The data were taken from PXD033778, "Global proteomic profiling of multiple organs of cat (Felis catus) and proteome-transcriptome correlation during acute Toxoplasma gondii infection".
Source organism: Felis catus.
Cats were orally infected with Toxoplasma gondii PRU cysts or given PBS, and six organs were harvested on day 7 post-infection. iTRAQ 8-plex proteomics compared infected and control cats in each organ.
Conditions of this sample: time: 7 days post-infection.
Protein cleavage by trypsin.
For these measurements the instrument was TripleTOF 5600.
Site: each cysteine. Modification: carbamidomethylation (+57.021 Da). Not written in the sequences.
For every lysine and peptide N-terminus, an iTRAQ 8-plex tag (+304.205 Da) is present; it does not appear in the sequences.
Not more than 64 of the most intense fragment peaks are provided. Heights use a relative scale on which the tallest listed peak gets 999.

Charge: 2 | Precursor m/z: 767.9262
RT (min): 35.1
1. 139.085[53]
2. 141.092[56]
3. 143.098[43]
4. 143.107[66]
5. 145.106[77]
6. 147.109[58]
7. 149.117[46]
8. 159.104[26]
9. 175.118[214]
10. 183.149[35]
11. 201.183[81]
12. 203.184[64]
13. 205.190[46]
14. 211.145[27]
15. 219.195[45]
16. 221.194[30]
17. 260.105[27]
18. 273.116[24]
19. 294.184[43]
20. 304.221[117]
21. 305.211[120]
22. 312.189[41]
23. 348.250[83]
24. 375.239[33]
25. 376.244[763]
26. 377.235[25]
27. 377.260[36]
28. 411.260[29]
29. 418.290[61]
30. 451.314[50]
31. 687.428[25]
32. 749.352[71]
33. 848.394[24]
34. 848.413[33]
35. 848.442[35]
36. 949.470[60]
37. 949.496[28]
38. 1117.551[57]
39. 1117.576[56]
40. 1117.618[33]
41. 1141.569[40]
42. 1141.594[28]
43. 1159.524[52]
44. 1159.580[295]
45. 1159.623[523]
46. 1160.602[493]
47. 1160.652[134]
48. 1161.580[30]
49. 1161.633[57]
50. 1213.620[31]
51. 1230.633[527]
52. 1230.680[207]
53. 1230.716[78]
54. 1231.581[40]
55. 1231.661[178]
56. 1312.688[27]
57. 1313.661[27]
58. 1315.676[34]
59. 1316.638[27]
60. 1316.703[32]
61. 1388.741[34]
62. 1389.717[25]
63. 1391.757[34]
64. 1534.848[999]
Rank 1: APLTVMQSIDR (very high)
Modifications: only the fixed ones; Chemical formula: C59[13C]7H115N18[15N]O20S; Theoretical neutral mass: 1533.8492 Da; Mass error: -7.4 ppm; Intensity explained: 44%; Source protein: Microtubule actin crosslinking factor 1 (MACF1, A0ABI8AGN4); Protein positions: 2516-2526; Organism: Felis catus; Residues whose order the peaks leave open: P2-L3, M6-D10
Identified fragments: prec+ 1534.85, b1+ 376.24, y10+ 1159.62, y1+ 175.12, whole tag 305.21, a1+ 348.25, y6+ 749.35, y8+ 949.47, PLT internal 312.19, y7+ 848.44, PLTV internal 411.26, y10-H2O+ 1141.59, b4+ 687.43, y2-NH3+ 273.12